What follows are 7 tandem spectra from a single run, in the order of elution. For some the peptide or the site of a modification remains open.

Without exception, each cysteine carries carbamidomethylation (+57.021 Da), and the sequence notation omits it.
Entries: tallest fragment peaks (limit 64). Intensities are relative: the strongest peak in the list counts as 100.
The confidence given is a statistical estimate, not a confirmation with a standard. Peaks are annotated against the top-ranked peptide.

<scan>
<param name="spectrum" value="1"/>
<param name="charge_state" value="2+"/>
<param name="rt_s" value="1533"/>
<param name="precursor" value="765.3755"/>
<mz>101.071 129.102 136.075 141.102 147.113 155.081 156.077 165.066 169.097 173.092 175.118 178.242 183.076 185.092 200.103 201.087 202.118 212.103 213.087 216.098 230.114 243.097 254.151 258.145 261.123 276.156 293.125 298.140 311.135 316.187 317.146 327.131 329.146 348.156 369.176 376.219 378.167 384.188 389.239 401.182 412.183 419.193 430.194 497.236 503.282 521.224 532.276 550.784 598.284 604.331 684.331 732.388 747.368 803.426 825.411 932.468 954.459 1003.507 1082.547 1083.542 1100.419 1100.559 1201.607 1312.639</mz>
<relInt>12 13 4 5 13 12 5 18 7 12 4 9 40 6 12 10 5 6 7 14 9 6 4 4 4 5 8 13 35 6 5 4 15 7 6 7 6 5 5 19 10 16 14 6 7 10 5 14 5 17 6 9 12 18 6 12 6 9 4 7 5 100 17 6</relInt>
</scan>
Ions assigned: 147.113 is y1 +K; 276.156 is y2 +E; 389.239 is y3 +L; 503.282 is y4 +N; 604.331 is y5 +T; 732.388 is y6 +Q; 803.426 is y7 +A; 932.468 is y8 +E; 1003.507 is y9 +A; 1100.559 is y10 +P; 550.784 is y10²⁺; 1201.607 is y11 +T; 201.087 is b2 +[Acetyl]-AS; 329.146 is b3 +Q; 430.194 is b4 +T; 598.284 is b6 +PA; 129.102 is y1-H2O; 258.145 is y2-H2O; 1082.547 is y10-H2O; 1083.542 is y10-NH3; 1312.639 is y12-NH3; 183.076 is b2-H2O; 311.135 is b3-H2O; 412.183 is b4-H2O; 173.092 is a2; 141.102 is internal-PA-CO; 169.097 is internal-PA; 200.103 is internal-AQ; 202.118 is internal-QT-CO; 212.103 is internal-QT-H2O; 216.098 is internal-SQ; 230.114 is internal-QT; 298.140 is internal-PAE; 317.146 is internal-SQT; 369.176 is internal-PAEA; 497.236 is internal-PAEAQ; 101.071 is imm. Q
Likeliest peptide: [Acetyl]-ASQTPAEAQTNLEK [0.85] / none of these [0.15]

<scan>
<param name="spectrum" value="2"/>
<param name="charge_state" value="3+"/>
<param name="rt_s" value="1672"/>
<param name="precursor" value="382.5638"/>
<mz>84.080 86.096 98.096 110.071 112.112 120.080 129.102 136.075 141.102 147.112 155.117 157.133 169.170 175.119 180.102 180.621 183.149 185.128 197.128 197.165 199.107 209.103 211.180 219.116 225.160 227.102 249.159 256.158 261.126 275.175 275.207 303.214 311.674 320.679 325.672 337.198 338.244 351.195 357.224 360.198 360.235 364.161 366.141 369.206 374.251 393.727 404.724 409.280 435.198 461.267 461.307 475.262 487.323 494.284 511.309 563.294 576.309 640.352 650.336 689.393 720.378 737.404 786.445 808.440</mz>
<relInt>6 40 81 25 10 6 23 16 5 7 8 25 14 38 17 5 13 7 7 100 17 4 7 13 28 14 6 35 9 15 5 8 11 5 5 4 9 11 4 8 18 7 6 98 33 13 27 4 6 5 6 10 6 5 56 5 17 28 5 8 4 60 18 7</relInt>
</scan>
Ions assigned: 175.119 is y1 +R; 303.214 is y2 +K; 374.251 is y3 +A; 511.309 is y4 +H; 256.158 is y4²⁺; 640.352 is y5 +E; 320.679 is y5²⁺; 737.404 is y6 +P; 369.206 is y6²⁺; 808.440 is y7 +A; 404.724 is y7²⁺; 461.267 is y8²⁺ +L; 225.160 is b2 +[Delta:H(2)C(2)]-VV; 338.244 is b3 +L; 409.280 is b4 +A; 357.224 is y3-NH3; 494.284 is y4-NH3; 311.674 is y5-H2O²⁺; 720.378 is y6-NH3; 360.198 is y6-H2O²⁺; 98.096 is a1; 197.165 is a2; 157.133 is internal-LA-CO; 185.128 is internal-LA; 199.107 is internal-PE-CO; 209.103 is internal-HA; 227.102 is internal-PE; 337.198 is internal-HAK; 364.161 is internal-PEH; 435.198 is internal-APEH; 563.294 is internal-PEHAK; 84.080 is imm. K-NH3; 86.096 is imm. L/I; 110.071 is imm. H
Likeliest peptide: [Delta:H(2)C(2)]-VVLAPEHAKR [0.85] / none of these [0.15]

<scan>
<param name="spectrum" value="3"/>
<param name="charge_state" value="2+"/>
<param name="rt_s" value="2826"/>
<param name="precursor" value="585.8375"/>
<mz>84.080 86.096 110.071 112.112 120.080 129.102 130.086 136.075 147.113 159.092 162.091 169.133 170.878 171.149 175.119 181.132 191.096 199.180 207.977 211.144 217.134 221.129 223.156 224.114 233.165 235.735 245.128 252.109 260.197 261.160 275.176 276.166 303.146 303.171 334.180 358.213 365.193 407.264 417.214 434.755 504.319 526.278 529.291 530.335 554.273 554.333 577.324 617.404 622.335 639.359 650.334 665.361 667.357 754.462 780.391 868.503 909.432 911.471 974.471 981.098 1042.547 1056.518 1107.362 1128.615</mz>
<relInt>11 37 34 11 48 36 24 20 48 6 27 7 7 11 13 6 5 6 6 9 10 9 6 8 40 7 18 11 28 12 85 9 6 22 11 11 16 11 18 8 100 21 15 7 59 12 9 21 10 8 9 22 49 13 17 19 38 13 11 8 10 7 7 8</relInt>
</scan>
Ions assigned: 147.113 is y1 +K; 260.197 is y2 +L; 407.264 is y3 +F; 504.319 is y4 +P; 617.404 is y5 +I; 754.462 is y6 +H; 868.503 is y7 +N; 434.755 is y7²⁺; 303.171 is b2 +[Delta:H(2)C(2)]-LY; 417.214 is b3 +N; 554.273 is b4 +H; 667.357 is b5 +I; 334.180 is b5²⁺; 911.471 is b7 +PF; 129.102 is y1-H2O; 130.086 is y1-NH3; 650.334 is b5-NH3; 112.112 is a1; 275.176 is a2; 526.278 is a4; 639.359 is a5; 577.324 is parent-NH3²⁺; 211.144 is internal-IP; 217.134 is internal-PF-CO; 224.114 is internal-NH-CO; 233.165 is internal-FL-CO; 245.128 is internal-PF; 252.109 is internal-NH; 261.160 is internal-FL; 358.213 is internal-IPF; 365.193 is internal-NHI; 84.080 is imm. K-NH3; 86.096 is imm. L/I; 110.071 is imm. H; 120.080 is imm. F; 136.075 is imm. Y
Likeliest peptide: [Delta:H(2)C(2)]-LYNHIPFLK [0.80] / none of these [0.20]

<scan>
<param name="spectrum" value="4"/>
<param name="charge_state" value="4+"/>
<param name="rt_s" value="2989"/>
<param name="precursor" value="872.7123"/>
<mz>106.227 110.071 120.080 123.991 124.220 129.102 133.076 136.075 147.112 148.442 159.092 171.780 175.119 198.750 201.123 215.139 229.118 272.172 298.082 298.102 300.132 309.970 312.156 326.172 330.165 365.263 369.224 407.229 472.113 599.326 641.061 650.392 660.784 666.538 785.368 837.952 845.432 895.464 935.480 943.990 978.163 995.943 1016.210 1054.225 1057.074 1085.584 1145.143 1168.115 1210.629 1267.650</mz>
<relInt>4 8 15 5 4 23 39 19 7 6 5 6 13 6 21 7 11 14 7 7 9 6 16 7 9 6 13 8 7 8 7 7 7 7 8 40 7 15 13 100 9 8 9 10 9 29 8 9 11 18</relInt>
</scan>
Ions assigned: 175.119 is y1 +R; 837.952 is y15²⁺; 895.464 is y16²⁺ +N[Deamidated]; 943.990 is y17²⁺ +P; 1057.074 is y19²⁺ +LL; 1085.584 is y20²⁺ +G; 1210.629 is y22²⁺ +SY; 1267.650 is y23²⁺ +N; 845.432 is y23³⁺; 978.163 is y27³⁺; 229.118 is b2 +EV; 330.165 is b3 +T; 935.480 is y17-NH3²⁺; 312.156 is b3-H2O; 201.123 is a2; 215.139 is internal-TL; 300.132 is internal-GQN; 326.172 is internal-LPN[Deamidated]; 120.080 is imm. F; 136.075 is imm. Y
Likeliest peptide: EVTLLGQNVNSYGLLPN[Deamidated]GKRPENGTSFAELLR [0.80] / EVTLLGQNVNSYGLLPNGKRPEN[Deamidated]GTSFAELLR [0.05]
The site of the modification is ambiguous.

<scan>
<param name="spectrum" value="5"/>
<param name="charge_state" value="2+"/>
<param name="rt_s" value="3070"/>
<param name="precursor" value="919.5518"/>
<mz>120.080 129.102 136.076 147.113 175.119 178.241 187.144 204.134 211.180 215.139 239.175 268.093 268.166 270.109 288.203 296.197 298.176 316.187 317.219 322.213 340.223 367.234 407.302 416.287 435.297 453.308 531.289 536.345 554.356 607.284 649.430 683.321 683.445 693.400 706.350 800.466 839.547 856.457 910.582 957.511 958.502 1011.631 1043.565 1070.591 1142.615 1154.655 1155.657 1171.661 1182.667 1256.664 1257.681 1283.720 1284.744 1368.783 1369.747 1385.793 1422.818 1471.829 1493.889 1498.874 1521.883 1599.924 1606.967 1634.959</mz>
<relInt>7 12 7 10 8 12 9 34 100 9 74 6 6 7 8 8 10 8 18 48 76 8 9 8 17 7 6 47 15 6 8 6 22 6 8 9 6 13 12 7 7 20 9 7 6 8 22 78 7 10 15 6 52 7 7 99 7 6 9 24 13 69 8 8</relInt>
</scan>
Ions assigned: 147.113 is y1 +K; 204.134 is y2 +G; 317.219 is y3 +I; 416.287 is y4 +V; 683.445 is y7 +PGI; 839.547 is y8 +R; 910.582 is y9 +A; 1011.631 is y10 +T; 1171.661 is y11 +C; 1284.744 is y12 +I; 1385.793 is y13 +T; 693.400 is y13²⁺; 1498.874 is y14 +I; 1599.924 is y15 +T; 800.466 is y15²⁺; 239.175 is b2 +[Delta:H(2)C(2)]-LV; 340.223 is b3 +T; 453.308 is b4 +I; 554.356 is b5 +T; 1155.657 is b10; 1422.818 is b13 +PGI; 1521.883 is b14 +V; 1634.959 is b15 +I; 129.102 is y1-H2O; 322.213 is b3-H2O; 435.297 is b4-H2O; 536.345 is b5-H2O; 649.430 is b6-H2O; 211.180 is a2; 1493.889 is a14; 1606.967 is a15; 187.144 is internal-TI-CO; 215.139 is internal-TI; 268.166 is internal-PGI; 298.176 is internal-TIT-H2O; 316.187 is internal-TIT; 367.234 is internal-PGIV
Likeliest peptide: [Delta:H(2)C(2)]-LVTITICTARPGIVIGK [0.85] / none of these [0.15]

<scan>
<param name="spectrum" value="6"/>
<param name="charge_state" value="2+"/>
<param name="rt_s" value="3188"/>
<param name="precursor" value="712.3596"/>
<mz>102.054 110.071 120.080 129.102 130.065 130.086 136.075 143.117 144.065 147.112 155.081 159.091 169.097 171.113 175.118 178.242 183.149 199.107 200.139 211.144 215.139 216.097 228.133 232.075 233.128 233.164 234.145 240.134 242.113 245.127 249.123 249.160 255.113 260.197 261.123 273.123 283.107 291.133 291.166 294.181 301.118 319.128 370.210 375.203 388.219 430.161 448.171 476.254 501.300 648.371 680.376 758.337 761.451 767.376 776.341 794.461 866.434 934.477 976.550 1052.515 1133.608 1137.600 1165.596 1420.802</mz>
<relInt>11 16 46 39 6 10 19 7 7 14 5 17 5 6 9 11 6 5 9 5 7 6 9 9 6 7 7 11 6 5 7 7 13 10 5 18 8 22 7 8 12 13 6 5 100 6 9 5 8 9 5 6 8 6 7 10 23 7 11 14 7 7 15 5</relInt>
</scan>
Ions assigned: 147.112 is y1 +K; 234.145 is y2 +S; 291.166 is y3 +G; 388.219 is y4 +P; 501.300 is y5 +I; 648.371 is y6 +F; 761.451 is y7 +L; 976.550 is y9 +TN; 319.128 is b2 +[Acetyl]-EF; 448.171 is b3 +E; 776.341 is b6 +TNL; 129.102 is y1-H2O; 130.086 is y1-NH3; 370.210 is y4-H2O; 301.118 is b2-H2O; 430.161 is b3-H2O; 758.337 is b6-H2O; 144.065 is a1; 291.133 is a2; 155.081 is internal-PG; 183.149 is internal-IP-CO; 200.139 is internal-NL-CO; 211.144 is internal-IP; 216.097 is internal-TN; 228.133 is internal-NL; 242.113 is internal-PGS; 375.203 is internal-NLF; 102.054 is imm. E; 120.080 is imm. F
Likeliest peptide: [Acetyl]-EFETNLFIPGSK [0.75] / none of these [0.25]

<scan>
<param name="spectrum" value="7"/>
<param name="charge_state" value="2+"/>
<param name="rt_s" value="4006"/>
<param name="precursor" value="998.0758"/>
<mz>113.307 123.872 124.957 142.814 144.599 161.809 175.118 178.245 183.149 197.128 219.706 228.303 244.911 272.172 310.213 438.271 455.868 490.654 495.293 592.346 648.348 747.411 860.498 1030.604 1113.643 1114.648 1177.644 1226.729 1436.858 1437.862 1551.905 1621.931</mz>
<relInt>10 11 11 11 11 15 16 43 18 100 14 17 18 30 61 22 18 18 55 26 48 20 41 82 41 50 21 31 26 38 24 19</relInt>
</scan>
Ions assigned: 175.118 is y1 +R; 272.172 is y2 +P; 648.348 is y6; 747.411 is y7 +V; 860.498 is y8 +L; 1030.604 is y10 +GI; 1177.644 is y11 +M[Oxidation]; 197.128 is b2 +[Delta:H(2)C(2)]-LG; 310.213 is b3 +I; 438.271 is b5 +AG; 495.293 is b6 +G; 592.346 is b7 +P; 1113.643 is y11-CH4SO; 1226.729 is y12-CH4SO; 1436.858 is y14-CH4SO; 1114.648 is y11-CH4SO+i; 1437.862 is y14-CH4SO+i
Likeliest peptide: [Delta:H(2)C(2)]-LGIAGGPIIM[Oxidation]GILVGTFAPR [0.90]

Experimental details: Species sampled: Prevotella intermedia ATCC 25611 = DSM 20706. The sample: strain: ATCC 25611; medium: brain-heart infusion and tryptic soy broth with hemin, vitamin K and cysteine; time: 24 h growth. Protease: trypsin. Acquisition was done on Orbitrap Fusion Lumos.